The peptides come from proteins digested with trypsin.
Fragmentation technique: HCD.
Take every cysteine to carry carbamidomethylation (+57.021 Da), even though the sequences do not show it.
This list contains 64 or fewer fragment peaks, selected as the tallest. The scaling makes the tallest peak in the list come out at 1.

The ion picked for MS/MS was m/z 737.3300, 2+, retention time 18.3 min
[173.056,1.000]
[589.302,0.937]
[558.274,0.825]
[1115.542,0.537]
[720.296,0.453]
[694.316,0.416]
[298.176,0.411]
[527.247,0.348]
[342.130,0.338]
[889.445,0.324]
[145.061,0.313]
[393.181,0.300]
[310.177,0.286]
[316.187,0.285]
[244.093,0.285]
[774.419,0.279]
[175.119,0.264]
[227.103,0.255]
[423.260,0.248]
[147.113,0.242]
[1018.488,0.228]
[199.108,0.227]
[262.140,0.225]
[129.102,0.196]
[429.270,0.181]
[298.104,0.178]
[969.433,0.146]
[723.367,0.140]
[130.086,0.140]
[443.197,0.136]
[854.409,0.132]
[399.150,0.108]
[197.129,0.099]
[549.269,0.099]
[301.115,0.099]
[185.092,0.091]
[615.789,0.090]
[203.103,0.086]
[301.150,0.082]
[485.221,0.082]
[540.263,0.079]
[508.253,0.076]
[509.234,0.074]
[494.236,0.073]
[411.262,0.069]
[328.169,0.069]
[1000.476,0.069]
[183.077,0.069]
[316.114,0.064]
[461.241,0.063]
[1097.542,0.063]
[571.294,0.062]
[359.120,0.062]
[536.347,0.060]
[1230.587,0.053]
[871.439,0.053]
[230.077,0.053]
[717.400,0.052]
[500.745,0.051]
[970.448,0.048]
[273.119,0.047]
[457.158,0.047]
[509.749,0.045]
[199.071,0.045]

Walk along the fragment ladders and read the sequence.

The precursor sits at m/z 737.3300 with charge 2+, so the neutral mass is 1472.645 Da.

y series from the C-terminal end, starting value H2O + H+ (19.018):
y1 147.113: +128.095 = K
y2 262.140: +115.027 = D
y3 393.181: +131.041 = M
y5 589.302: +196.121 = possibly P + V
y6 717.400: +128.098 = K
y7 774.419: +57.019 = G
y8 889.445: +115.026 = D
y9 1018.488: +129.043 = E
y10 1115.542: +97.054 = P
The last y ion falls 358.11 short of MH+, which corresponds to a gap, not read here

Start at 1.007 (a proton) and follow the b series from the N-terminus:
b ion 173.056: +172.049 = possibly D + G
b ion 244.093: +71.037 = A
b ion 359.120: +115.027 = D

Combined: [172.049 Da]ADPEDGK[196.121 Da]MDK. These steps give only the mass of each gap.

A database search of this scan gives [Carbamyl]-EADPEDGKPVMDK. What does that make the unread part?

172.049 = [Carbamyl]-E (calculated 172.048)
196.121 = PV (calculated 196.121)
Calculated mass 1472.645 Da; observed 1472.645 Da.

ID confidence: 99%
Peak labels:
mz,ion
147.113,y(1)
262.140,y(2)
393.181,y(3)
589.302,y(5)
717.400,y(6)
774.419,y(7)
889.445,y(8)
1018.488,y(9)
509.749,y(9)++
1115.542,y(10)
558.274,y(10)++
615.789,y(11)++
173.056,b(1)
244.093,b(2)
359.120,b(3)
129.102,y(1)-H2O
130.086,y(1)-NH3
571.294,y(5)-H2O
871.439,y(8)-H2O
1000.476,y(9)-H2O
500.745,y(9)-H2O++
549.269,y(10)-H2O++
145.061,a(1)
197.129,int. PV
199.108,int. PE-CO
227.103,int. PE
301.150,int. DGK
328.169,int. PVM
342.130,int. DPE
399.150,int. PEDG
443.197,int. PVMD
457.158,int. DPED
527.247,int. PEDGK